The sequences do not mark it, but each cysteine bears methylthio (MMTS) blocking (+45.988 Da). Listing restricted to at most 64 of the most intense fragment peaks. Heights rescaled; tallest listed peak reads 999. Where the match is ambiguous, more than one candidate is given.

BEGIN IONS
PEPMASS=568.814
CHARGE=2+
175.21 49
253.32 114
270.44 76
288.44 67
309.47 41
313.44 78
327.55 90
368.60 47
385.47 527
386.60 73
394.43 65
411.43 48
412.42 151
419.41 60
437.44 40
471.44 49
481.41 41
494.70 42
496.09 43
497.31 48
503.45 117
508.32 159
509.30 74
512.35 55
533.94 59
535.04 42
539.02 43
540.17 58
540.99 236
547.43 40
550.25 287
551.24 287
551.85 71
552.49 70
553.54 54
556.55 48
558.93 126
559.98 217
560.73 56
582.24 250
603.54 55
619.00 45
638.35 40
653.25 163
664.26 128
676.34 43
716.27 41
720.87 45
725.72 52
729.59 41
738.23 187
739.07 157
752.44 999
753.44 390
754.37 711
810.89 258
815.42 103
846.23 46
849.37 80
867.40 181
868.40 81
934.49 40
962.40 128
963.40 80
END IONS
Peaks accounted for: y1 = 175.21 | y4 = 508.32 | y6 = 752.44 | y7 = 867.40 | y8++ = 512.35 | b7 = 815.42 | b8 = 962.40 | y5-NH3 = 638.35 | y7-H2O = 849.37 | y8-H2O++ = 503.45 | a8 = 934.49 | parent-H2O++ = 559.98 | y6 M+1 = 753.44 | y7 M+1 = 868.40 | b8 M+1 = 963.40
Candidate: LRDPFSVFR (confidence 99%)
Modified residues: none; Chemical formula: C53H81N15O13; Backbone bonds with an ion: 6 of 8; Source protein: Succinate dehydrogenase [ubiquinone] iron-sulfur subunit, mitochondrial (BEMITA_LOCUS572, A0A9P0EVT8); Measured neutral mass: 1135.613 Da; Residues whose order the peaks leave open: P4-F5, S6-V7

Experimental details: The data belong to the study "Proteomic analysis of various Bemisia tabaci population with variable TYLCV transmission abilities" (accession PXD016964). Sample from Bemisia tabaci. Conditions of this sample: material: whole adult insects; medium: cotton seedlings. The proteins were cleaved with trypsin. For these measurements the instrument was LTQ Orbitrap Velos. Fragment tolerance: 0.5 m/z.